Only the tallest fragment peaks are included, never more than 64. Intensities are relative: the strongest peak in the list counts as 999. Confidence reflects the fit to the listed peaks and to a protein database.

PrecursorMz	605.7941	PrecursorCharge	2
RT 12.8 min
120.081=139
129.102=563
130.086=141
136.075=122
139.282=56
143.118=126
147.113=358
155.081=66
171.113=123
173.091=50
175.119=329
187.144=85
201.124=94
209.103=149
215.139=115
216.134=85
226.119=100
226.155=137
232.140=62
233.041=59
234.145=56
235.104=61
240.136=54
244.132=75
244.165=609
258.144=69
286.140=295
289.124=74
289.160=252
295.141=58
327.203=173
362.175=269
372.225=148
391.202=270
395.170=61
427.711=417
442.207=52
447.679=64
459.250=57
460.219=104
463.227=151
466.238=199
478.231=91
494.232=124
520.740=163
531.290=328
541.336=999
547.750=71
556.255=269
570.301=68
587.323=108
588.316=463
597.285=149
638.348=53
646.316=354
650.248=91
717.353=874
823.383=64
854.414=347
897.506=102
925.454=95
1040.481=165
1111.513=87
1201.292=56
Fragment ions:
m/z 175.119: y1
m/z 289.160: y2
m/z 531.290: y4
m/z 646.316: y5
m/z 717.353: y6
m/z 854.414: y7
m/z 427.711: y7++
m/z 925.454: y8
m/z 463.227: y8++
m/z 1040.481: y9
m/z 520.740: y9++
m/z 1111.513: y10
m/z 556.255: y10++
m/z 171.113: b2
m/z 286.140: b3
m/z 494.232: b5
m/z 547.750: y10-NH3++
m/z 143.118: a2
m/z 258.144: a3
m/z 466.238: a5
m/z 597.285: precursor-NH3++
m/z 209.103: int AH
m/z 395.170: int ADAH
Sequences that fit: {"VADAHADLENR": "99%"}
Theoretical neutral mass: 1209.5738 Da; Mass error: -0.1 ppm; Intensity explained: 45%; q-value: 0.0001

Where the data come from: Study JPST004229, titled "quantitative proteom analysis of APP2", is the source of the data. Species of origin: Arabidopsis thaliana. The enzyme used for digestion was trypsin. MS instrument: Orbitrap Exploris 480 | fragmentation: HCD.